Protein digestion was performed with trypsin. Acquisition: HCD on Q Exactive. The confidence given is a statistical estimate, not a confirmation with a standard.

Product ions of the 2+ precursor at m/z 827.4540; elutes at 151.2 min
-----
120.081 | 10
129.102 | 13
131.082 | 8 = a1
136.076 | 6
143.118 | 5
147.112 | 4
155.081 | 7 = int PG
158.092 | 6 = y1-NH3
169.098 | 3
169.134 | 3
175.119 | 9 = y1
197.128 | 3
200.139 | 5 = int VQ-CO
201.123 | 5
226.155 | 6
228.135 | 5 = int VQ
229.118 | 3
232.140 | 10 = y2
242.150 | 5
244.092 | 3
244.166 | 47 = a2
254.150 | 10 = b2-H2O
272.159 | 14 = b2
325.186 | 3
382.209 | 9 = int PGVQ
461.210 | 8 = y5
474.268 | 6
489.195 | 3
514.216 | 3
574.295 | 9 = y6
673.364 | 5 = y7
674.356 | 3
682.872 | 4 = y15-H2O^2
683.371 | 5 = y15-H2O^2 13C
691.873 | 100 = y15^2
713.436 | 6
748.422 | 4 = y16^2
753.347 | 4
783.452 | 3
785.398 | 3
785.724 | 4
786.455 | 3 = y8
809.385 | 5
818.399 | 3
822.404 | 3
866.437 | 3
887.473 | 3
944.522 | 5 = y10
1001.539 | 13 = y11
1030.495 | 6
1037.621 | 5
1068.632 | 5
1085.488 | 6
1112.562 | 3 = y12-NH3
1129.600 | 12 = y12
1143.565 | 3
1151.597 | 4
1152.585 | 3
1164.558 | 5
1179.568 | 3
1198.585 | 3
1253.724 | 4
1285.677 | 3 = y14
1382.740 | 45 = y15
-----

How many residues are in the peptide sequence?
17 residues in total.

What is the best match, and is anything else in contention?
[Carbamidomethyl]-TLPGVQGGTLVLGGDGR
Confidence: 0.85

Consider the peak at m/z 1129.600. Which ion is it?
That peak, m/z 1129.600, is y12: the last 12 residues (QGGTLVLGGDGR), charge 1+.

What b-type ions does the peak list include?
b2.

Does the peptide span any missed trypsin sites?
Zero.

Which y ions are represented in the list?
y1, y2, y5, y6, y7, y8, y10, y11, y12, y14, y15 and y16.